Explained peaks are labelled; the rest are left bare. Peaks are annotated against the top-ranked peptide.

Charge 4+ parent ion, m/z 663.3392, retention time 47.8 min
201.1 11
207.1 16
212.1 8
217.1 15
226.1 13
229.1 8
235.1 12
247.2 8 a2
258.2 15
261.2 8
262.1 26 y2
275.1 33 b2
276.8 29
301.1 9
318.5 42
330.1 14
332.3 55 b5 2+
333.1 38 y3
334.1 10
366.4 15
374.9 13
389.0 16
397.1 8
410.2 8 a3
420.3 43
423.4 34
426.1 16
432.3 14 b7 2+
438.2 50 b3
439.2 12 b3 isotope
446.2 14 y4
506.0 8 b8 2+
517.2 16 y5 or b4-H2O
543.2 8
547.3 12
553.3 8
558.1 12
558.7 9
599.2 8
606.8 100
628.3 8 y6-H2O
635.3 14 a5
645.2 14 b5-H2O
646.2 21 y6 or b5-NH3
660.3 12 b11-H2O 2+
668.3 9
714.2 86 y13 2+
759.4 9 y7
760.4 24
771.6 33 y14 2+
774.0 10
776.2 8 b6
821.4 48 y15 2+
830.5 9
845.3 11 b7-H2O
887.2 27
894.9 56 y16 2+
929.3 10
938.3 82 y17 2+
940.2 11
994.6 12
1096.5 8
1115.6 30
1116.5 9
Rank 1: HHYPQISFVDIRPADDIEAIADK
Confidence: 99%
Also possible: none close
PTMs: none
Mass error: +3.4 ppm
Backbone bonds with an ion: 12 of 22
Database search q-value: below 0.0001
Protein's organism: Bacillus subtilis
Measured neutral mass: 2649.328 Da
Stretches of unproven order: P4-Q5, I11-D16, I17-A19, D22-K23

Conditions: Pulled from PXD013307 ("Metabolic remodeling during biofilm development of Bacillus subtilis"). The biological source of the sample is Bacillus subtilis subsp. subtilis NCIB 3610 = ATCC 6051 = DSM 10. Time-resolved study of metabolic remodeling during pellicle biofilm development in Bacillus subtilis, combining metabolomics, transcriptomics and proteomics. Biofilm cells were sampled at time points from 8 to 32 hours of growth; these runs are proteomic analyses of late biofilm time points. Conditions of this sample: strain: NCIB 3610; material: pellicle biofilm cells; time: 28 h. Peptides were generated by digestion with trypsin. How were the ions fragmented? By HCD. Expect fragment mass errors of up to 0.5 m/z.